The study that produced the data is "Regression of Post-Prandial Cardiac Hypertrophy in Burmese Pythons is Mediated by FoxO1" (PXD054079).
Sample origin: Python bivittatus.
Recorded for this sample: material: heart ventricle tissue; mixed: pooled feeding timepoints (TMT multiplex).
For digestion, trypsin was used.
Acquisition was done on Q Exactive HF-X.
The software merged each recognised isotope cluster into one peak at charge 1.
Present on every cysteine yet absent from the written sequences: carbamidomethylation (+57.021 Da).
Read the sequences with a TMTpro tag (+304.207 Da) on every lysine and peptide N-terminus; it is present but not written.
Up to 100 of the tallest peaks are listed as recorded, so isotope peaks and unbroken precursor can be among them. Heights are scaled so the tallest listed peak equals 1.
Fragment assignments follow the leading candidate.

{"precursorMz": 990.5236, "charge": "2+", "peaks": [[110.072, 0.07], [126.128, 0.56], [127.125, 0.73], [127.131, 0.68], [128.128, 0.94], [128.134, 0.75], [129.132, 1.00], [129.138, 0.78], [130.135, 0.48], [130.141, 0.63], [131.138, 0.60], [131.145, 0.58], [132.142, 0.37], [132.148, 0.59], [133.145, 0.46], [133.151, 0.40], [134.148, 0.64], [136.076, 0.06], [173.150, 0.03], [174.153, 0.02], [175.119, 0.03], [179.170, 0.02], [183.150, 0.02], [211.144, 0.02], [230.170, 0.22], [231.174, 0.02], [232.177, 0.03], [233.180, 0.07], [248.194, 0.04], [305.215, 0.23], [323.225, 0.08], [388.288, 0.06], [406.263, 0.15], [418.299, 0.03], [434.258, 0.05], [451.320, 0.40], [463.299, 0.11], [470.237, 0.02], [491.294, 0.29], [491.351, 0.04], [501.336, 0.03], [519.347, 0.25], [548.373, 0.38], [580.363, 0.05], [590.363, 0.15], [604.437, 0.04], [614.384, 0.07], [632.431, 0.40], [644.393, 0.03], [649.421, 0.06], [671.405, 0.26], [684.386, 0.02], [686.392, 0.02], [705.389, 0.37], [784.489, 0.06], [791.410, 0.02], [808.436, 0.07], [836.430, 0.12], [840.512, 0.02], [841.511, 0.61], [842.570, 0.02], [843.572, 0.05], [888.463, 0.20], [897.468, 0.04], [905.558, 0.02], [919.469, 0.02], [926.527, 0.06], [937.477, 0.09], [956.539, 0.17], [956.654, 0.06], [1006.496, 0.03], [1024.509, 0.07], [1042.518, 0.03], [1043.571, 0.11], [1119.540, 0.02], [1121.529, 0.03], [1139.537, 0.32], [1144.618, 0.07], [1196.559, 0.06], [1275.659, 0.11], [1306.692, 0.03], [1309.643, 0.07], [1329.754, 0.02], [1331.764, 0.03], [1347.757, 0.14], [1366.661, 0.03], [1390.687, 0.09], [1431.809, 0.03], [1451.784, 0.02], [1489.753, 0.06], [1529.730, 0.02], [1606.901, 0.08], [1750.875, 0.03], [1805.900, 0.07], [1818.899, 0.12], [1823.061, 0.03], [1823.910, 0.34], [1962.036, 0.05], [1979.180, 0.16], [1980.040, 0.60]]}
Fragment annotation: y1 +K (451.320); y2 +Y (614.384); y3 +G (671.405); y4 +I (784.489); y5 +G (841.511); y6 +N[+0.9840] (956.539); y7 +S (1043.571); y8 +T (1144.618); y9 +M (1275.659); y10 +D (1390.687); y11 +V (1489.753); b1 +W (491.294); b2 +V (590.363); b3 +D (705.389); b4 +M (836.430); b5 +T (937.477); b6 +S (1024.509); b7 +N[+0.9840] (1139.537); b8 +G (1196.559); b9 +I (1309.643); b10 +G (1366.661); b11 +Y (1529.730); b5-H2O (919.469); b6-H2O (1006.496); b7-H2O (1121.529); a1 (463.299); a4 (808.436); parent (1980.040); imm. Y (136.076); tag ion (305.215); reporter ion (126.128); reporter ion (127.125); reporter ion (127.131); reporter ion (128.128); reporter ion (128.134); reporter ion (129.132); reporter ion (129.138); reporter ion (130.135); reporter ion (130.141); reporter ion (131.138); reporter ion (131.145); reporter ion (132.142); reporter ion (132.148); reporter ion (133.145); reporter ion (133.151); reporter ion (134.148)
Best hit: WVDMTSN[+0.9840]GIGYK
Conf.: very strong
Modifications: deamidation on N7
Chemical formula: C77[13C]14H140N16[15N]4O26S
Matched intensity: 79%
Bond coverage: 11 of 11
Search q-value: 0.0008
Observed mass: 1979.033 Da
Order not shown by the fragments: none